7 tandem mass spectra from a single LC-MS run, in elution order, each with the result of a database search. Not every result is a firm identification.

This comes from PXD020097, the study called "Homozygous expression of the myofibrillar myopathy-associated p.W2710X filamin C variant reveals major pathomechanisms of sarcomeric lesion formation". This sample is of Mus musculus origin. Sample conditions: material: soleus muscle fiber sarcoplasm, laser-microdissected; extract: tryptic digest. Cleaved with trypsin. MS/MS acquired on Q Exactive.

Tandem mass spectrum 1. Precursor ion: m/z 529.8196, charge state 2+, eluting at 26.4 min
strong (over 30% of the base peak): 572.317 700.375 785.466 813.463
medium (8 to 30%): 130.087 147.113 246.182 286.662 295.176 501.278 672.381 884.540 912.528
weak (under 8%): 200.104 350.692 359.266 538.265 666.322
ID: [Carbamidomethyl]-RSTVAQLVK [low, 60%]
Matched peaks: 130.087 (y1-NH3); 147.113 (y1); 200.104 (int. AQ); 246.182 (y2); 286.662 (b5(2+)); 350.692 (b6(2+)); 359.266 (y3); 501.278 (b4); 572.317 (b5); 672.381 (a6); 700.375 (b6); 785.466 (a7); 813.463 (b7); 884.540 (a8); 912.528 (b8)

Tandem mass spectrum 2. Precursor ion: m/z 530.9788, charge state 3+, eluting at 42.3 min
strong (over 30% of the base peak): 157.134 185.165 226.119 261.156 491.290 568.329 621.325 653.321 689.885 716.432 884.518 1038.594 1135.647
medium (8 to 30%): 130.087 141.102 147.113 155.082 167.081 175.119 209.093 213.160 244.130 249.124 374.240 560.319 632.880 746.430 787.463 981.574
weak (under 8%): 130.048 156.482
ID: VLDKPGPPAS[Formyl]VKINK [moderate, 65%]; alternatively VLDKPGPPASVK[Formyl]INK [very low, 25%]
The site of the modification is ambiguous.
Protein match: Titin (Ttn, A2ASS6)
Matched peaks (best match): 130.087 (y1-NH3); 147.113 (y1); 155.082 (int. PG); 185.165 (a2); 213.160 (b2); 244.130 (y2-NH3); 261.156 (y2); 374.240 (y3); 491.290 (y9(2+)); 568.329 (y11(2+)); 689.885 (y13(2+)); 716.432 (y6); 746.430 (y14(2+)); 787.463 (y7); 884.518 (y8); 981.574 (y9); 1038.594 (y10); 1135.647 (y11)

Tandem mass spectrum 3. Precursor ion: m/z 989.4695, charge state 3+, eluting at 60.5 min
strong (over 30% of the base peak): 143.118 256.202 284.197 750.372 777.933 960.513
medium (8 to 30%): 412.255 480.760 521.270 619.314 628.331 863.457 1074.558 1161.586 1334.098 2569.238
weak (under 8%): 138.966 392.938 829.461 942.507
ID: [Carbamidomethyl]-ILQTDLSHSGQYSC[Carbamidomethyl]SASNPLGTASSTAR [low, 40%]
Matched peaks: 143.118 (a1); 256.202 (a2); 284.197 (b2); 412.255 (b3); 480.760 (y10(2+)); 521.270 (y5); 619.314 (b11(2+)); 628.331 (b5); 750.372 (y8); 863.457 (y9); 942.507 (y10-H2O); 960.513 (y10); 1074.558 (y11); 1161.586 (y12)

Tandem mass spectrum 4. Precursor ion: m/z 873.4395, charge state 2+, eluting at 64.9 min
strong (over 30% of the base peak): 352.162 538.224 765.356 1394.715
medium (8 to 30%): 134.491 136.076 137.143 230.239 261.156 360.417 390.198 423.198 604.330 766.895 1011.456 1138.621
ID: [Formyl]-SVHADAGVYTITLENK [very low, 35%]
Matched peaks: 136.076 (Imm-Y); 261.156 (y2); 352.162 (b3); 390.198 (y3); 423.198 (b4); 538.224 (b5); 604.330 (y5); 765.356 (b8); 1011.456 (b10-H2O); 1394.715 (y13)

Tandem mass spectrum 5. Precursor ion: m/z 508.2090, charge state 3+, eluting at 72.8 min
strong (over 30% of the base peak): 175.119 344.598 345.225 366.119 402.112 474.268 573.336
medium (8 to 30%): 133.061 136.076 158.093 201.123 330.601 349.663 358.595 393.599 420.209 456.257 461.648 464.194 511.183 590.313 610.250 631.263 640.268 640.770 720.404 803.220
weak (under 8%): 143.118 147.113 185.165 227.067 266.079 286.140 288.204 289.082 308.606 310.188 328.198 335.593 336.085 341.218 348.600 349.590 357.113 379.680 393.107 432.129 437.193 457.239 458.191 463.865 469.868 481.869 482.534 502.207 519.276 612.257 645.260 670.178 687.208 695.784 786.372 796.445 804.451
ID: DQGGYEDFVEGLR plus a calcium ion in place of two protons (+37.947 Da), site not determined [high, 90%]
Protein match: Myosin light chain 1/3, skeletal muscle isoform (Myl1, P05977)
Matched peaks: 136.076 (Imm-Y); 158.093 (y1-NH3); 175.119 (y1); 227.067 (b2-NH3); 286.140 (int. VEG); 288.204 (y2); 328.198 (y3-NH3); 345.225 (y3); 437.193 (y7(2+)); 456.257 (y4-H2O); 457.239 (y4-NH3); 469.868 (y12(3+)); 474.268 (y4); 502.207 (parent-H2O(3+)); 573.336 (y5); 631.263 (y11-H2O(2+)); 640.268 (y11(2+)); 640.770 (y11(2+) iso1); 695.784 (y12-NH3(2+)); 720.404 (y6); 803.220 (b7)

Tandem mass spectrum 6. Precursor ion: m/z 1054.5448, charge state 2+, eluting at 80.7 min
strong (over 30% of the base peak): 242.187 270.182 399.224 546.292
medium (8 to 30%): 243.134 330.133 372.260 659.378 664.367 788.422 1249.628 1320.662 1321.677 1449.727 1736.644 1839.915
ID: [Carbamidomethyl]-VIEFLEAEEVEVYEKPK [moderate, 75%]
Matched peaks: 242.187 (a2); 243.134 (int. IE); 270.182 (b2); 330.133 (int. EAE); 372.260 (y3); 399.224 (b3); 546.292 (b4); 659.378 (b5); 664.367 (y5); 788.422 (b6); 1249.628 (y10); 1320.662 (y11); 1321.677 (y11 iso1)

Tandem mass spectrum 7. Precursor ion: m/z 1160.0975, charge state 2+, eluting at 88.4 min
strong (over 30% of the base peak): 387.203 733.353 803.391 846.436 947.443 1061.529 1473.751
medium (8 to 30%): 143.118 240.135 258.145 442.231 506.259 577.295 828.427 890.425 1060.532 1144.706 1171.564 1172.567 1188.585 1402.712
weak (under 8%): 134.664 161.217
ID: [Carbamidomethyl]-ISFVDNIATLQLGSPEASQSGK [moderate, 70%]
Matched peaks: 143.118 (a1); 240.135 (b2-H2O); 258.145 (b2); 387.203 (b3-H2O); 442.231 (int. VDNI); 506.259 (y5); 577.295 (y6); 733.353 (b6); 803.391 (y8); 828.427 (b7-H2O); 846.436 (b7); 890.425 (y9); 947.443 (y10); 1060.532 (y11); 1171.564 (y12-NH3); 1172.567 (y12-NH3 iso1); 1188.585 (y12); 1402.712 (y14); 1473.751 (y15)